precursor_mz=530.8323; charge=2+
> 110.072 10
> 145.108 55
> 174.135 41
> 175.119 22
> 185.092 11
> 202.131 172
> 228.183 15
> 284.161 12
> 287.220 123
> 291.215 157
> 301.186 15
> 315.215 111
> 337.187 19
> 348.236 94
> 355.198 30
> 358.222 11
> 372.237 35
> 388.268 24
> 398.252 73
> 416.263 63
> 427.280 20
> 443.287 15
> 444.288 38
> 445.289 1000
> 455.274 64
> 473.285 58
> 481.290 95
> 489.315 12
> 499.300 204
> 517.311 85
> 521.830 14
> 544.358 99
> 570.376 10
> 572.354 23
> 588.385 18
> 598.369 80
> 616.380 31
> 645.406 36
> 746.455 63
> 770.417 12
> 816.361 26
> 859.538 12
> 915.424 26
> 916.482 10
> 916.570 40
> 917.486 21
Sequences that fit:
  (itraq4)-GITTVPGK(itraq4) | 99%
Chemical formula: C42[13C]6H85N11[15N]2O13 | Matched intensity: 82% | Cleavages seen: 7 of 7 | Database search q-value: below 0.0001 | Taxon: Mus musculus | Observed mass: 1059.650 Da | Residues whose order the peaks leave open: none
Ion assignments:
y3 445.289
b4-H2O 499.300
b1 202.131
y1 291.215
a2 287.220
b2 315.215
y4 544.358
y2 348.236
b4 517.311
b5-H2O 598.369
b3-H2O 398.252
b3 416.263
y6 746.455
whole tag 145.108
a1 174.135
y5 645.406
b5 616.380
internal TVPG 355.198
a3 388.268
y3-H2O 427.280
a5 588.385
prec-H2O++ 521.830
y7 859.538
a4 489.315

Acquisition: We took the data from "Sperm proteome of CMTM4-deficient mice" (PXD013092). In terms of species, the sample is from Mus musculus. The sample: material: sperm; itraq mix: Cmtm4 knockout and wild type. Protease used: trypsin. MS/MS acquired on Q Exactive.